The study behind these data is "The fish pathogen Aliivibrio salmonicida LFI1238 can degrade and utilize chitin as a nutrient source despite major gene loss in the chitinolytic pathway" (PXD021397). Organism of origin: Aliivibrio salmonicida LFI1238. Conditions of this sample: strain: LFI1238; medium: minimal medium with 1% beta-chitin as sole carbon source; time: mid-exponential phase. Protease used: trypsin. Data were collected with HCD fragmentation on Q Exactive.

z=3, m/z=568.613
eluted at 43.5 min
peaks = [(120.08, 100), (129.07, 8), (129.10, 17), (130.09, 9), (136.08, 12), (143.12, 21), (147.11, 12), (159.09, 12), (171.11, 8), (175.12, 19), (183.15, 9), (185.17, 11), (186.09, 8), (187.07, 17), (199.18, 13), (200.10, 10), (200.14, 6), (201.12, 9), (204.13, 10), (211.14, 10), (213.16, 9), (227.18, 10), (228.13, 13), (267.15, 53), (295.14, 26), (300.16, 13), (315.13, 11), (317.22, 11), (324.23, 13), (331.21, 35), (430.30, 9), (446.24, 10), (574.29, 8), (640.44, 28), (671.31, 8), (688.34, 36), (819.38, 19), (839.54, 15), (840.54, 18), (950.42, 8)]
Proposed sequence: GAGEIVLNMMNQDGVR - 0.99
Chemical formula: C69H118N22O24S2; Matched intensity: 27%; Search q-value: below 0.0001; Protein match: Imidazole glycerol phosphate synthase subunit HisF (hisF, B6EJ93); Species: Aliivibrio salmonicida; Order not shown by the fragments: G1-A2, I5-N8, G14-V15
Fragment assignments:
b2+: 129.07
y1+: 175.12
b3+: 186.09
internal GEI: 300.16
b4+: 315.13
y3+: 331.21
y4+: 446.24
y5+: 574.29
y6-NH3+: 671.31
y6+: 688.34
y7+: 819.38
y8+: 950.42